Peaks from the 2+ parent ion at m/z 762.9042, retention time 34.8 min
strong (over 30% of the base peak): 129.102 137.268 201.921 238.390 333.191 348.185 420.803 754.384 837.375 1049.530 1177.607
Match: TRETYADVIKNSK
Reliability: good
Formula: C65H109N19O23
Theoretical neutral mass: 1523.7944 Da
Explained intensity: 67%
Bonds covered: 3 of 12
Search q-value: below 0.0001
Protein match: Phosphoglycerate kinase (pgk, A0ABM5M189)
Residues: 299-311
Ion assignments: 129.102 y1-H2O; 348.185 y3; 754.384 p-NH3++; 837.375 b7; 1049.530 b9; 1177.607 b10

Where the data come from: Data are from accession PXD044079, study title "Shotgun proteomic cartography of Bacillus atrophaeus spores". Organism(s): Bacillus atrophaeus ATCC 9372. Enzyme used for proteolysis: trypsin. The measurements were made on Q Exactive HF.